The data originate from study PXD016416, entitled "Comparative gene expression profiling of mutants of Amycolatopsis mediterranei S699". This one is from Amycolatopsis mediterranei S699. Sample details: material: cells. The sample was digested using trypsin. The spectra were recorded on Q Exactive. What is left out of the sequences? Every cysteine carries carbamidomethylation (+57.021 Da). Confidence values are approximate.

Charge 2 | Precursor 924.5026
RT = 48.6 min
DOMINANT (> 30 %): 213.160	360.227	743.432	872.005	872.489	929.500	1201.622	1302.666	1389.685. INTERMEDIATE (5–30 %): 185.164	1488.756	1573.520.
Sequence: VLFVSTGSQGEPLSALSR
ID confidence: 0.90
Modifications: none | Elemental formula: C81H134N22O27 | Theoretical neutral mass: 1846.9789 Da | Backbone bonds with an ion: 8 of 17 | Protein: Ribonuclease J (rnj, A0A9R0UBD9) | Taxon: Amycolatopsis mediterranei
Assignments: 743.43 = y7; 872.49 = y8; 929.50 = y9; 1201.62 = y12; 1302.67 = y13; 1389.69 = y14; 1488.76 = y15; 213.16 = b2; 360.23 = b3; 185.16 = a2